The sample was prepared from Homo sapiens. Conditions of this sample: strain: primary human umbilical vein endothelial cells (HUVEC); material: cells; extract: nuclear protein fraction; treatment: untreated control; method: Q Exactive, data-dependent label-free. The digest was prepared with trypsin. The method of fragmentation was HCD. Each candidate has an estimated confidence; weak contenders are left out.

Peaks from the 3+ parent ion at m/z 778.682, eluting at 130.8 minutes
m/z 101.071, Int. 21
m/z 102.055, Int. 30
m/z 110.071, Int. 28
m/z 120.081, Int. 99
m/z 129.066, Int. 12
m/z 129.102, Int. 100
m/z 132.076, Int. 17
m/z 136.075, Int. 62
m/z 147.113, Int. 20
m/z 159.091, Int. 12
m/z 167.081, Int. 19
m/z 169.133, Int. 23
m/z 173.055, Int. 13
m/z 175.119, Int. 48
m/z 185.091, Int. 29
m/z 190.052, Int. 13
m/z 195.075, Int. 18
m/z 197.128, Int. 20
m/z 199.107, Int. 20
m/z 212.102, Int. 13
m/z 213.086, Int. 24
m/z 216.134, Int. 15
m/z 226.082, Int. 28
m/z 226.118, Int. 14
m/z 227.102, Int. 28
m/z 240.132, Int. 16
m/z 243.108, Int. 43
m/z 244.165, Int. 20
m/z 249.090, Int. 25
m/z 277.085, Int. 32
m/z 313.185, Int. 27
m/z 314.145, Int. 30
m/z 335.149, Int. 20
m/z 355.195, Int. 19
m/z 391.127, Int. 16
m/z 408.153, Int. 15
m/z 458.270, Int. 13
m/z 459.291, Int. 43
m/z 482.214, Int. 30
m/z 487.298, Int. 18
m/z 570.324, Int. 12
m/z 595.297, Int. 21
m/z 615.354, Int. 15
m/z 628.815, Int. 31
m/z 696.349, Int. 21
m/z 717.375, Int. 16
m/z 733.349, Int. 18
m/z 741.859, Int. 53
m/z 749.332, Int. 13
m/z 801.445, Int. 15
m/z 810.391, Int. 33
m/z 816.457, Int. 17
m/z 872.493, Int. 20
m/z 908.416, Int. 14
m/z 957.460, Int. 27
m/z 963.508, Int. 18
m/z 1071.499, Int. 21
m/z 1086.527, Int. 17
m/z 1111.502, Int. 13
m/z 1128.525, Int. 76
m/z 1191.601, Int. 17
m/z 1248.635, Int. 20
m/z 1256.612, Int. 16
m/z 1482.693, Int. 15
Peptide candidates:
1. M[Oxidation]ENQAFDPEKGNFNTLFC[Carbamidomethyl]R, probability 99%
Molecular formula: C100H148N28O33S2; Calculated mass: 2333.0205 Da; Intensity explained: 45%; From protein: Translocating chain-associated membrane protein 2 (TRAM2, Q15035); Residues: 274-292; Precursor neutral mass: 2333.024 Da; Residues the ladder does not order: M1-E2, A5-D7, P8-E9
Interpreted peaks: 175.119 y1 | 335.149 y2 | 482.214 y3 | 595.297 y4 | 696.349 y5 | 810.391 y6 | 957.460 y7 | 1071.499 y8 | 1128.525 y9 | 1256.612 y10 | 628.815 y10++ | 741.859 y12++ | 908.416 y15++ | 277.085 b2 | 391.127 b3 | 1111.502 y9-NH3 | 733.349 y12-NH3++ | 213.086 b2-CH4SO | 249.090 a2 | 314.145 internal-NQA | 355.195 internal-PEK | 101.071 imm Q | 102.055 imm E | 120.081 imm F